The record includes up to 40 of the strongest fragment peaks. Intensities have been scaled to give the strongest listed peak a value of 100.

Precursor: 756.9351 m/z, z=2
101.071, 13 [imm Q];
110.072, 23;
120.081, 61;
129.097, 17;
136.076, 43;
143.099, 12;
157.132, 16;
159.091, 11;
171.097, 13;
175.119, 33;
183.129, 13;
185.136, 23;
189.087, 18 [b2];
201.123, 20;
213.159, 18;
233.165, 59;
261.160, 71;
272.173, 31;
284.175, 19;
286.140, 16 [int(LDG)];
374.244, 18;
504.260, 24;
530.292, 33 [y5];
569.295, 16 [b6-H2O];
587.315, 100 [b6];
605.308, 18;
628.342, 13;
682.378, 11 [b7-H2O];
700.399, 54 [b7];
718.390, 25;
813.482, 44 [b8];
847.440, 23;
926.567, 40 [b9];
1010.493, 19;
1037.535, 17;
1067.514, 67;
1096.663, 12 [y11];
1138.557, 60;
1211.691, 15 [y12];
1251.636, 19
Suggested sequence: TSLDGLLLIGPAQSK 99%
PTMs: none
Molecular formula: C67H117N17O22
Calculated mass: 1511.8559 Da
Error: -0.2 ppm
Explained intensity: 32%
Source protein: LTD domain-containing protein (LOC416755, A0A8V0Z0T4)
Residues: 274-288

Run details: The sample material stems from Gallus gallus. The sample: strain: specific-pathogen-free White Leghorn; material: spleen; time: 4 days post-infection. The digestion used trypsin. The peptides were measured on Q Exactive.